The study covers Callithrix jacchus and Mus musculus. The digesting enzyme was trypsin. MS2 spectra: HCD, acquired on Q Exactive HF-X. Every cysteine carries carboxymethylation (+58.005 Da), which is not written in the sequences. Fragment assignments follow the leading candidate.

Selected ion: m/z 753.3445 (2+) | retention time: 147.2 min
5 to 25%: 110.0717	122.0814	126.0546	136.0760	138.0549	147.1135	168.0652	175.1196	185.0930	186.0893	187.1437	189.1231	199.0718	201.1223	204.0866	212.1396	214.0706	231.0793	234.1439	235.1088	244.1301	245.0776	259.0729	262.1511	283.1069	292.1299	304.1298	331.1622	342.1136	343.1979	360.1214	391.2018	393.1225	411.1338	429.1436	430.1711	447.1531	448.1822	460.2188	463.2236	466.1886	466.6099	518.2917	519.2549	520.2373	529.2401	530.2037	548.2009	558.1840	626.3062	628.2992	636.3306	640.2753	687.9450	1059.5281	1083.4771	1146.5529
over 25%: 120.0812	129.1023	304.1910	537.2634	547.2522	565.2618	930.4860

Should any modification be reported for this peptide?
Modifications to report: none.

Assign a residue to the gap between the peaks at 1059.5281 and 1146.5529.
Taking the difference yields 87.0248, in agreement with serine (S), residue mass 87.0320.

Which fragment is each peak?
147.11 (y1 +K); 234.14 (y2 +S); 518.29 (y6); 930.49 (y10); 1059.53 (y11 +E); 1146.55 (y12 +S); 259.07 (b2 +CP); 360.12 (b3 +T); 447.15 (b4 +S); 129.10 (y1-H2O); 342.11 (b3-H2O); 429.14 (b4-H2O); 558.18 (b5-H2O); 231.08 (a2)

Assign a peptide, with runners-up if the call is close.
CPTSEPSLDAAAASK
P(correct): 99%
Competing matches: none found

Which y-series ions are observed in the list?
y1, y2, y6, y10, y11 and y12.